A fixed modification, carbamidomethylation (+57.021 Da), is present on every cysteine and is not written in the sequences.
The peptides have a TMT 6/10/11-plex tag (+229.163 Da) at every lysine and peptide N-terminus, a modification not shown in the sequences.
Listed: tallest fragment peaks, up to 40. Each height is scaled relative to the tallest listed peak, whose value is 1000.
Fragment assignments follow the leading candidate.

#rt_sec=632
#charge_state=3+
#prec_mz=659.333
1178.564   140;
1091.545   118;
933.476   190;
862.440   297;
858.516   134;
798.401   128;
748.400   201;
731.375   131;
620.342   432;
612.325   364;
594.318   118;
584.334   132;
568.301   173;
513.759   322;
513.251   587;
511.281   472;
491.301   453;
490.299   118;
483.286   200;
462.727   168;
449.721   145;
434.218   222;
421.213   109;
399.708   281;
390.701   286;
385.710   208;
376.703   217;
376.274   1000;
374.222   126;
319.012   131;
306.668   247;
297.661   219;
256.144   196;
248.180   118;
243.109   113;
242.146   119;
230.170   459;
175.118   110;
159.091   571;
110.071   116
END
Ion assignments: 376.27 = y1 +K, 491.30 = y2 +D, 620.34 = y3 +E, 748.40 = y4 +Q, 862.44 = y5 +N, 933.48 = y6 +A, 1091.55 = y8 +GT, 1178.56 = y9 +S, 374.22 = b2 +SG, 511.28 = b3 +H, 256.14 = b3 2+, 612.33 = b4 +T, 306.67 = b4 2+, 798.40 = b5 +W, 399.71 = b5 2+, 731.38 = y4-NH3, 594.32 = b4-H2O, 297.66 = b4-H2O 2+, 390.70 = b5-H2O 2+, 434.22 = b6-H2O 2+, 462.73 = b7-H2O 2+, 513.25 = b8-H2O 2+, 483.29 = a3, 584.33 = a4, 243.11 = NQ internal, 110.07 = immonium H, 159.09 = immonium W, 230.17 = whole tag
Best candidate: SGHTWSGTANQEDK
Match probability: 0.99
Runners-up: nothing close
Theoretical neutral mass: 1974.9801 Da
Explained intensity: 81%
Bonds covered: 11 of 13
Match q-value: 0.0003
Taxon: Gallus gallus
Observed mass: 1974.977 Da
Order not shown by the fragments: S1-G2, G7-T8

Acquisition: Taxon: Gallus gallus. Experimental condition: strain: specific-pathogen-free chicken; material: bursa of Fabricius; fraction: 5. Proteolytic enzyme: trypsin. Fragmentation by HCD; spectra measured on Q Exactive Plus.